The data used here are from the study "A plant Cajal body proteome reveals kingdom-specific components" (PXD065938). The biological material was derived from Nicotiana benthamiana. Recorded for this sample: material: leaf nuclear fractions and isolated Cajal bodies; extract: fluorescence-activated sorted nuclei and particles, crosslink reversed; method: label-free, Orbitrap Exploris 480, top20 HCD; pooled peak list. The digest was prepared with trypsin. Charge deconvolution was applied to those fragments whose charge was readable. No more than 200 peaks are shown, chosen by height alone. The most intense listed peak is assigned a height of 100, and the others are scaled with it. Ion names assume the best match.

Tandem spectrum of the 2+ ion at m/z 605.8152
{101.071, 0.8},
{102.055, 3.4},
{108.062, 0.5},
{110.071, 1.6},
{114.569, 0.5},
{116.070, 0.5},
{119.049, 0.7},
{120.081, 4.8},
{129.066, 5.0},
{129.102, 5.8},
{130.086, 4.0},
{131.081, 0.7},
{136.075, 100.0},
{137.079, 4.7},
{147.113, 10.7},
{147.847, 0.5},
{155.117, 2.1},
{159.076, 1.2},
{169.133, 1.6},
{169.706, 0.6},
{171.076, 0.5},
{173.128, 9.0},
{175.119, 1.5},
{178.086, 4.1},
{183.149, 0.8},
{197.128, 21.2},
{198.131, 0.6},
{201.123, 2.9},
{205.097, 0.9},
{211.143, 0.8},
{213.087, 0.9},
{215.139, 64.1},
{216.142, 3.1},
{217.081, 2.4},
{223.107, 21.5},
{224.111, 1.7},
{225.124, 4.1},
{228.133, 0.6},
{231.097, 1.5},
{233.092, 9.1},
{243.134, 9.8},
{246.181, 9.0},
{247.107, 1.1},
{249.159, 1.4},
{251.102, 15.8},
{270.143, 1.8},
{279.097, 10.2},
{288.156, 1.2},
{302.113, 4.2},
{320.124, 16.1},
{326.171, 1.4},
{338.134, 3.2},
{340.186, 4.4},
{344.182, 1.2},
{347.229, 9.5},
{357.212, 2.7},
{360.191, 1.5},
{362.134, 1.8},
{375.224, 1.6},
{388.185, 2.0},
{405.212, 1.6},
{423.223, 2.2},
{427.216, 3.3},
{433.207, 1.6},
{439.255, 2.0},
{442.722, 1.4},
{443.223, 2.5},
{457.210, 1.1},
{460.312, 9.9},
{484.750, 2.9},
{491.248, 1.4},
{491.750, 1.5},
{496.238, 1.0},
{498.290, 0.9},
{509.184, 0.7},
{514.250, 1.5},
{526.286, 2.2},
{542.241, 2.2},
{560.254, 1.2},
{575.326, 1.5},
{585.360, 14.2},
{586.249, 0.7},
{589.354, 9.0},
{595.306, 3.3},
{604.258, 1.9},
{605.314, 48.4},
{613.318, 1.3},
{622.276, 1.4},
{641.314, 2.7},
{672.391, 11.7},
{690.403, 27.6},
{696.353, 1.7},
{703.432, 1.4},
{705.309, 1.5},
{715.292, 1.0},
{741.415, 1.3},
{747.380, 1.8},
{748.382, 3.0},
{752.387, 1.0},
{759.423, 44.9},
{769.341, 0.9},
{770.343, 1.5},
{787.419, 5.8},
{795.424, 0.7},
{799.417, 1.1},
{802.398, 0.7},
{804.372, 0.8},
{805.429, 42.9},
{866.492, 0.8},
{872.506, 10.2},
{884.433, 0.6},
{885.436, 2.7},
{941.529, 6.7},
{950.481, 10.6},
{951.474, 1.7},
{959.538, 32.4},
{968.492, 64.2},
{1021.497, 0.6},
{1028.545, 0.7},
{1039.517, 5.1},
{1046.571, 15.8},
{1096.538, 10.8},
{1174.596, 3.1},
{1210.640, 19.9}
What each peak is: 136.075 imm(Y), 968.492 y8, 215.139 a2, 805.429 y7, 690.403 y6, 251.102 int(YD-28), 672.391 y6-18, 147.113 y1, 950.481 y8-18, 279.097 int(YD), 460.312 y4, 243.134 b2, 347.229 y3, 246.181 y2, 589.354 y5, 173.128 int(TV-28), 787.419 y7-18, 129.102 y1-18, 137.079 imm(Y) isotope, 225.124 b2-18, 130.086 y1-17, 102.055 a1, 216.142 a2 isotope, 201.123 int(TV), 484.750 y8^2, 217.081 int(DT), 388.185 b3-18, 231.097 int(TE), 326.171 int(TEL-18), 622.276 b5, 344.182 int(TEL), 213.087 int(TE-18), 509.184 int(YDTE)
Rank 1: EIYDTELTVK
Probability: 99%
Monoisotopic mass: 1209.6129 Da; Intensity explained: 54%; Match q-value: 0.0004; Order taken from the database: E1-I2